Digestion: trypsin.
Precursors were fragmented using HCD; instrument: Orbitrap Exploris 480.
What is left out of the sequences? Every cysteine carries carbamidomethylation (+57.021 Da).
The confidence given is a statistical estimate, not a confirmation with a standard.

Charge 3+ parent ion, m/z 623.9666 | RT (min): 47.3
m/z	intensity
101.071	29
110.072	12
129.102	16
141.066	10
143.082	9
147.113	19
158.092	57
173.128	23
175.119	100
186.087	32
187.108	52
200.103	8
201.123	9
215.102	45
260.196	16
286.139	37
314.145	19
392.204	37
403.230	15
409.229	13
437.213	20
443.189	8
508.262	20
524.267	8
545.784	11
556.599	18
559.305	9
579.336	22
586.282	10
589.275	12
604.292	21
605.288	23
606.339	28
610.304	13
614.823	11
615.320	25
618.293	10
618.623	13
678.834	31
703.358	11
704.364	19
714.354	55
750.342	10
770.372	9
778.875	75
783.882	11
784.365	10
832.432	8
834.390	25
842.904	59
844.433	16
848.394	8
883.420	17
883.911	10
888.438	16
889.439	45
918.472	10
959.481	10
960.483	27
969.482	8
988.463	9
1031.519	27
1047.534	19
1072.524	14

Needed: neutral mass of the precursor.
1868.878 Da; that is (m/z − 1.00728) times 3.

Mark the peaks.
imm Q = 101.071, imm H = 110.072, a2 = 158.092, y1 = 175.119, b2 = 186.087, int AQ = 200.103, b3 = 314.145, y3 = 437.213, b4 = 443.189, y9(2+) = 545.784, y10(2+) = 610.304, p-NH3(3+) = 618.293, p-NH3(3+) M+1 = 618.623, y11(2+) = 678.834, y12(2+) = 714.354, y6 = 750.342, y13(2+) = 778.875, y14-NH3(2+) = 834.390, y14(2+) = 842.904, b15(2+) = 848.394, y7-H2O = 888.438

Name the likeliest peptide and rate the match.
NAQEAHEAIRPTDFDR (confidence 0.99)
Likely also present: DVAAGQVGEAEAK (2+), giving y1 = 147.113, b2 = 215.102, b3 = 286.139, y6 = 604.292, y7 = 703.358, y10 = 959.481